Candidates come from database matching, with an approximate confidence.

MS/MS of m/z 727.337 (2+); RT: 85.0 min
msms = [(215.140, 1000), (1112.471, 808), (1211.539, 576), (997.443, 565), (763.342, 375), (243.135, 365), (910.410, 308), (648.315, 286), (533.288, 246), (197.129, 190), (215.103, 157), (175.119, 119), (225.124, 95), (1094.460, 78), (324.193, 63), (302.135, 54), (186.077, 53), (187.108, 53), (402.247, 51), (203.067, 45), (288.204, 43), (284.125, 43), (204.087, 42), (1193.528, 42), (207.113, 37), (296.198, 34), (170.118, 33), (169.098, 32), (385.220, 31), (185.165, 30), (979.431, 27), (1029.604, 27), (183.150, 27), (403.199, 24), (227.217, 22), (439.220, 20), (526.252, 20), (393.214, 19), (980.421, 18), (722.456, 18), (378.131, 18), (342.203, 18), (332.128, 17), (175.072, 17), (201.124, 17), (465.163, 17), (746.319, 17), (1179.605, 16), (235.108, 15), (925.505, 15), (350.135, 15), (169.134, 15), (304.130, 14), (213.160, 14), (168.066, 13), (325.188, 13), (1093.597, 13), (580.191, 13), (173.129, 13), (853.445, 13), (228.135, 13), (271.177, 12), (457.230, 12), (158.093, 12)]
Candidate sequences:
#1 EIVDSFDDMNLR | secure
PTMs: none
Elemental formula: C61H96N16O23S
Calculated mass: 1452.6555 Da
Share of listed intensity explained: 89%
Bond coverage: 10 of 11
Neutral mass: 1452.659 Da
Stretches of unproven order: E1-I2
Assigned peaks: y1-17 (158.093), internal DS-28 (175.072), y1 (175.119), internal IV-28 (185.165), internal VD-28 (187.108), internal DS (203.067), internal SF-28 (207.113), internal IV (213.160), internal VD (215.103), a2 (215.140), b2-18 (225.124), internal NL (228.135), internal SF (235.108), b2 (243.135), y2-17 (271.177), internal VDS-18 (284.125), y2 (288.204), internal VDS (302.135), b3-18 (324.193), b3 (342.203), internal DSF (350.135), internal FDD (378.131), y3-17 (385.220), y3 (402.247), b4-18 (439.220), b4 (457.230), internal DSFD (465.163), b5-18 (526.252), y4 (533.288), y5 (648.315), y6-17 (746.319), y6 (763.342), y7 (910.410), y8-18 (979.431), y8-17 (980.421), y8 (997.443), y9-18 (1094.460), y9 (1112.471), y10-18 (1193.528), y10 (1211.539)

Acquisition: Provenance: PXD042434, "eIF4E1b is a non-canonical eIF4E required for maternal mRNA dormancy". Source organism: Danio rerio. Enzymatic digestion was performed using trypsin. The fragmentation method was HCD.